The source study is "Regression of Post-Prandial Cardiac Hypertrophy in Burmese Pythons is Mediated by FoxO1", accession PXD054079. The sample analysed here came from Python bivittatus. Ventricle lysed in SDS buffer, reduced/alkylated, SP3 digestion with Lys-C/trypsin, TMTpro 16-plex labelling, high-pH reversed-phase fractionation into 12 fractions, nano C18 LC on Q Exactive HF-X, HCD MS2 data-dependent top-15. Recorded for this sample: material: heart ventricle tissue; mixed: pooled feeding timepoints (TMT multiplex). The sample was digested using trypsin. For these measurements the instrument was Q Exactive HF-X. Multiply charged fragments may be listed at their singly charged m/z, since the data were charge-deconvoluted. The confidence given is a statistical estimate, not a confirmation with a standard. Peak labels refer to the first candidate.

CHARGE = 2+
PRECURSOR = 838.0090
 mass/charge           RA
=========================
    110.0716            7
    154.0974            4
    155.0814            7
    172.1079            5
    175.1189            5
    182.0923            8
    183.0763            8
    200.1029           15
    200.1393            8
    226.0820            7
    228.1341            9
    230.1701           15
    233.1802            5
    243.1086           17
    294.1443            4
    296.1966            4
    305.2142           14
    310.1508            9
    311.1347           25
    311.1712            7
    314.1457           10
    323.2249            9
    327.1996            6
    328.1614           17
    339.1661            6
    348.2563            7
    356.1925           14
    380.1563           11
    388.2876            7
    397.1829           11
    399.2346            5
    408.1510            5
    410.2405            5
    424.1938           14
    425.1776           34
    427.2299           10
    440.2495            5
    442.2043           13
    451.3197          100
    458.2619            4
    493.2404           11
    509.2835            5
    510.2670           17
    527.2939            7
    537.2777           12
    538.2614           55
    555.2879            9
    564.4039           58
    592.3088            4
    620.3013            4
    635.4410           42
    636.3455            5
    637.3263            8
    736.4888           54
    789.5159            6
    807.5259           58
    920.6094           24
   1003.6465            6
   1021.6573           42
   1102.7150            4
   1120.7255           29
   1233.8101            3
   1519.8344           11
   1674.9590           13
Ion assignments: 451.3197 y1, 564.4039 y2, 635.4410 y3, 736.4888 y4, 807.5259 y5, 920.6094 y6, 1021.6573 y7, 1120.7255 y8, 1233.8101 y9, 200.1029 b2, 328.1614 b3, 442.2043 b4, 555.2879 b5, 789.5159 y5-H2O, 1003.6465 y7-H2O, 1102.7150 y8-H2O, 182.0923 b2-H2O, 183.0763 b2-NH3, 310.1508 b3-H2O, 311.1347 b3-NH3, 424.1938 b4-H2O, 425.1776 b4-NH3, 537.2777 b5-H2O, 538.2614 b5-NH3, 636.3455 b6-H2O, 637.3263 b6-NH3, 172.1079 a2, 527.2939 a5, 200.1393 int. NI-CO, 228.1341 int. NI, 243.1086 int. QN, 314.1457 int. AQN, 356.1925 int. QNI, 427.2299 int. AQNI, 305.2142 intact tag
ID: QAQNIVTLATAIK[TMTpro] 99%
Mods: a TMTpro tag on K13
Chemical formula: C68[13C]7H132N18[15N]2O22
Calculated monoisotopic mass: 1674.0001 Da
Mass error: +2.0 ppm
Matched intensity: 78%
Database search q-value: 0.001
From protein: Citramalyl-CoA lyase, mitochondrial (LOC103054680, A0A9F2WG84)
Taxon: Python bivittatus
Precursor neutral mass: 1674.003 Da
Stretches of unproven order: Q1-A2